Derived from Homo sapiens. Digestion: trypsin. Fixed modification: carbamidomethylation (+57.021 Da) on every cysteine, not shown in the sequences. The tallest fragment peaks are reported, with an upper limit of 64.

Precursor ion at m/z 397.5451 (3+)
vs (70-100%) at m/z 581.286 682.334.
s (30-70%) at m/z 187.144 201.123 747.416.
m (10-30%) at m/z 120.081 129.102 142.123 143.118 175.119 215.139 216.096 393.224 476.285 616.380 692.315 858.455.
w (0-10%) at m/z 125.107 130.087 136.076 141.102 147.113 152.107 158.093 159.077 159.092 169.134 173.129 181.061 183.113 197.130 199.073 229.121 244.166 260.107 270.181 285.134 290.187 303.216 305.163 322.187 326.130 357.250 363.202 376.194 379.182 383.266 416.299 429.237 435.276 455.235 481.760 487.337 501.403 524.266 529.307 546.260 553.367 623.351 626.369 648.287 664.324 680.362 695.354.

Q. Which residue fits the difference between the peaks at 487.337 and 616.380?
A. Observed 129.043, residue mass 129.043, matched to glutamate (E).

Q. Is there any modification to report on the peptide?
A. Modifications to report: none.

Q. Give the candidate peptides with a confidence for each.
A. {"DLSQMEALKR": "99%"}

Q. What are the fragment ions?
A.
175.119,y1
303.216,y2
416.299,y3
487.337,y4
616.380,y5
747.416,y6
481.760,y8++
229.121,b2
158.093,y1-NH3
858.455,y7-NH3
429.237,y7-H2O++
201.123,a2

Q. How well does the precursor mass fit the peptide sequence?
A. Compared with the calculated m/z (397.5448), the error amounts to +0.8 ppm.